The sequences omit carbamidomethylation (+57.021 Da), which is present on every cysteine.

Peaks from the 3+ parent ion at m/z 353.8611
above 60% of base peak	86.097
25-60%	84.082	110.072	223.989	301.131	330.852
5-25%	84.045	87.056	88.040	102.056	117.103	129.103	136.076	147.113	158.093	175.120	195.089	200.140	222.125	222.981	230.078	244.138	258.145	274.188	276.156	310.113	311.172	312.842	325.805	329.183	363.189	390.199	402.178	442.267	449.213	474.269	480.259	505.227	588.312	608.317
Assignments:
147.113	y1 +K
276.156	y2 +E
390.199	y3 +N
505.227	y4 +D
200.140	b2 +KA
329.183	b3 +E
442.267	b4 +L
129.103	y1-H2O
258.145	y2-H2O
311.172	b3-H2O
84.045	immonium E-H2O
84.082	immonium K-NH3
86.097	immonium L/I
87.056	immonium N
88.040	immonium D
102.056	immonium E
Best hit: KAELLDNEK
Assignment confidence: very strong, 99%
Runners-up: none in contention
Modifications: none
Chemical formula: C45H78N12O17
Theoretical neutral mass: 1058.5608 Da
Explained intensity: 43%
Bond coverage: 7 of 8
From protein: Calcyclin-binding protein (CACYBP, Q9HB71)
Organism: Homo sapiens
Order not fixed by the main ion series: K1-A2

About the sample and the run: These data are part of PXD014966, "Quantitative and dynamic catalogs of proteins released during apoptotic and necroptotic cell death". Organism: Homo sapiens. Recorded for this sample: time: 7 h; method: label-free. The enzyme used for digestion was trypsin. Spectra were acquired by HCD fragmentation.